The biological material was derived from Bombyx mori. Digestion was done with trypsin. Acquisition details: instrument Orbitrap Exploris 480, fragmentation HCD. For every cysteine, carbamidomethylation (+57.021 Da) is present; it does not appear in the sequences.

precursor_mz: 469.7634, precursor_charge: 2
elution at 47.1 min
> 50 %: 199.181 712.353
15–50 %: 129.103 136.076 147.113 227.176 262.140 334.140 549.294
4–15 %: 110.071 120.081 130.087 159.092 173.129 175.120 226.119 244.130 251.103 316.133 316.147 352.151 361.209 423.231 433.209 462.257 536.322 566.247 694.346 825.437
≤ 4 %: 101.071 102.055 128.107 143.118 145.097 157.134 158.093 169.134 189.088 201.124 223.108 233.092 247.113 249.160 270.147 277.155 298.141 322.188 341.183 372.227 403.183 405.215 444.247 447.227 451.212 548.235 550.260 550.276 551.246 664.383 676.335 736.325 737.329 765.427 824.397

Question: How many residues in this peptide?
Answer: Residue count: 8.

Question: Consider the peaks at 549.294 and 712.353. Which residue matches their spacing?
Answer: Gap of 163.059 observed, consistent with residue mass 163.063 for tyrosine (Y).

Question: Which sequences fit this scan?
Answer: LIYSTVDK
Probability correct: 99%

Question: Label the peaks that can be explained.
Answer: 129.103: y1-H2O; 130.087: y1-NH3; 136.076: imm(Y); 147.113: y1; 173.129: internal-TV-CO; 189.088: internal-ST; 199.181: a2; 201.124: internal-TV; 223.108: internal-YS-CO; 227.176: b2; 233.092: internal-YS-H2O; 244.130: y2-H2O; 249.160: internal-IY-CO; 251.103: internal-YS; 262.140: y2; 277.155: internal-IY; 334.140: internal-YST-H2O; 352.151: internal-YST; 361.209: y3; 372.227: b3-H2O; 403.183: internal-STVD; 444.247: y4-H2O; 462.257: y4; 549.294: y5; 694.346: y6-H2O; 712.353: y6; 825.437: y7

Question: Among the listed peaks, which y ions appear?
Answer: y1, y2, y3, y4, y5, y6 and y7.

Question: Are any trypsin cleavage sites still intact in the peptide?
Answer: Zero.

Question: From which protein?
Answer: Uncharacterized protein (A0A8R2AQY1), residues 365 to 372.

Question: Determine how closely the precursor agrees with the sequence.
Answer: The calculated value is m/z 469.7633, and the resulting error is +0.2 ppm.